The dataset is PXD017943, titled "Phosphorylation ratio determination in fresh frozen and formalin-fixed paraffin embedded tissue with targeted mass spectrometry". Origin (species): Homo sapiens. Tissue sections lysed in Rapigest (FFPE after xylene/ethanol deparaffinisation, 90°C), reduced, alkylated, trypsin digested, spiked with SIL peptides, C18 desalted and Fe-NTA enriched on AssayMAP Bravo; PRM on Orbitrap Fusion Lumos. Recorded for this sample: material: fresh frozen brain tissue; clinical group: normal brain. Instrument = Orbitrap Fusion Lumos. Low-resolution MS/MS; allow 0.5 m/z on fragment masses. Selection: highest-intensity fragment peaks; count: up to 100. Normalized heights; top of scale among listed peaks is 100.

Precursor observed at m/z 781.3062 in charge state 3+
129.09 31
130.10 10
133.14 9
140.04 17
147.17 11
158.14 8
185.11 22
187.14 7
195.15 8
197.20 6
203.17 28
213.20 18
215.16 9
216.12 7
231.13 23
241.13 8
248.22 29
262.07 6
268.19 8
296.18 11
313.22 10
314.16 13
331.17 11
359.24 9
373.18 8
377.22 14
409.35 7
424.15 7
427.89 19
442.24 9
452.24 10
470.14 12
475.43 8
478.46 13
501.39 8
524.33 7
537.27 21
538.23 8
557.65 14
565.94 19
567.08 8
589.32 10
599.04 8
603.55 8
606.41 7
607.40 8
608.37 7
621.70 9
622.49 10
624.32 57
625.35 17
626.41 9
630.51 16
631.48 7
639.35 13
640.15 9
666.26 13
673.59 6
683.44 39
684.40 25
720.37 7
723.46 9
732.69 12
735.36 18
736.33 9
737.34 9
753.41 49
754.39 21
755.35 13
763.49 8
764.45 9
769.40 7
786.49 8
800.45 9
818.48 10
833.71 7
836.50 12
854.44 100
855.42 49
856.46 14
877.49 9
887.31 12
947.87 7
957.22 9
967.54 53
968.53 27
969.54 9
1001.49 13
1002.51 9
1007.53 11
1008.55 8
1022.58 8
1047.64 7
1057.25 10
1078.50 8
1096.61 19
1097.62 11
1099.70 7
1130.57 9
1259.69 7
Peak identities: 147.17 (y1 +K), 248.22 (y2 +T), 377.22 (y3 +E), 537.27 (y4 +C[+57.0215]), 624.32 (y5 +S), 753.41 (y6 +E), 854.44 (y7 +T), 427.89 (y7²⁺), 967.54 (y8 +L), 1096.61 (y9 +E), 231.13 (b2 +ET), 129.09 (y1-H2O), 359.24 (y3-H2O), 606.41 (y5-H2O), 735.36 (y6-H2O), 1078.50 (y9-H2O), 769.40 (y13-H3PO4²⁺), 833.71 (y14-H3PO4²⁺), 1007.53 (y17-H3PO4²⁺), 314.16 (b3-H2O), 639.35 (b11-H3PO4²⁺), 786.49 (b13-H2O²⁺), 203.17 (a2), 818.48 (y13²⁺ or b7-H2O), 538.23 (y4 13C), 625.35 (y5 13C), 754.39 (y6 13C), 855.42 (y7 13C), 968.53 (y8 13C), 1097.62 (y9 13C)
Ranking:
1) ETTC[+57.0215]SKES[+79.9663]NEELTESC[+57.0215]ETK	low
2) ETTC[+57.0215]S[+79.9663]KESNEELTESC[+57.0215]ETK	very low
3) ETT[+79.9663]C[+57.0215]SKESNEELTESC[+57.0215]ETK	very low
Protein: Kininogen-1 (KNG1, P01042); Species: Homo sapiens